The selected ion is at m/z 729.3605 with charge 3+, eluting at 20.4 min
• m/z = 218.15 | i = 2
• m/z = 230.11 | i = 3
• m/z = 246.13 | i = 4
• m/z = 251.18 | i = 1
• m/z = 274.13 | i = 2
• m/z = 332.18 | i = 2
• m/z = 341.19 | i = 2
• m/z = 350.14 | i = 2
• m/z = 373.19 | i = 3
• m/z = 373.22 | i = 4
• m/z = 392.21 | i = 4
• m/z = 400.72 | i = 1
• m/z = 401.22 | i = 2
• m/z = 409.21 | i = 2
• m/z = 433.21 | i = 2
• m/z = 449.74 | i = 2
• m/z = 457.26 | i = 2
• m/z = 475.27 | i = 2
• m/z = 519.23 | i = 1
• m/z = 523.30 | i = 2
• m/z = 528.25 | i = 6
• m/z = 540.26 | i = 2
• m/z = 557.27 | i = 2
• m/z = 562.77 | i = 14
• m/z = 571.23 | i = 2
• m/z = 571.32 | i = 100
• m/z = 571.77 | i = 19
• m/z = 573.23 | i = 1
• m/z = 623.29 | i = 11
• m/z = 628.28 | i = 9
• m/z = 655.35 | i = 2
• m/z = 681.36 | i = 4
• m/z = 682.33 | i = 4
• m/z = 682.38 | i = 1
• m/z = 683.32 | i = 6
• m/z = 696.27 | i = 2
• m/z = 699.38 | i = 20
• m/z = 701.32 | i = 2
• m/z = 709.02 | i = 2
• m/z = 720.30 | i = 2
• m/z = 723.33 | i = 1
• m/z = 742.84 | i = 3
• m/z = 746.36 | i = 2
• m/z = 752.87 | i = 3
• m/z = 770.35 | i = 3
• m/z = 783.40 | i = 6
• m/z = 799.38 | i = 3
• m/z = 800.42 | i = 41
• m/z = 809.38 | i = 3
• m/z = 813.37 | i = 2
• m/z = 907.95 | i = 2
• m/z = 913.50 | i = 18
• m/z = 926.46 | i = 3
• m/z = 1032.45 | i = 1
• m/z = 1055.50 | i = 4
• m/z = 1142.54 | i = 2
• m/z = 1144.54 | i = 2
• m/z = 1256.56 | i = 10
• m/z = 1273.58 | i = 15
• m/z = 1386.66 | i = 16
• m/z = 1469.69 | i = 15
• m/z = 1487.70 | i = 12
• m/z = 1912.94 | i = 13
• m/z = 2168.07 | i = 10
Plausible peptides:
  C[+57.0215]IVATHMLESMITQPTPTR 99%
Molecular formula: C92H156N26O29S3
Theoretical neutral mass: 2185.0694 Da
Matched intensity: 78%
Bonds covered: 12 of 18
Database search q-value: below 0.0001
From protein: Pyruvate kinase (Amuc_0431, B2UNF7)
Protein positions: 277-295
Residues whose order the peaks leave open: C1-I2, A4-H6, P15-T16, P17-R19
Annotation: [(571.32, "y5"), (800.42, "y7"), (699.38, "y6"), (571.77, "b10(2+)"), (913.50, "y8"), (1386.66, "b12"), (1469.69, "b13-H2O"), (1273.58, "b11"), (562.77, "b10-H2O(2+)"), (1912.94, "y17"), (1487.70, "b13"), (628.28, "b11-H2O(2+)"), (528.25, "b9(2+)"), (783.40, "y7-NH3"), (392.21, "y7-NH3(2+)"), (246.13, "a2"), (1055.50, "b9"), (373.22, "y3"), (682.33, "b6"), (926.46, "b8"), (752.87, "y13(2+)"), (373.19, "b3"), (230.11, "int. TQ"), (799.38, "b14-H2O(2+)"), (1142.54, "b10"), (433.21, "int. SMIT"), (813.37, "b7"), (341.19, "y6-H2O(2+)"), (457.26, "y8(2+)"), (400.72, "y7(2+)")]

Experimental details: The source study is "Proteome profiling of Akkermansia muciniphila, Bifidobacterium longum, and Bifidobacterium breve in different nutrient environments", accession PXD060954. Source species: Akkermansia muciniphila ATCC BAA-835. Digestion protease: trypsin. Measured on timsTOF Pro.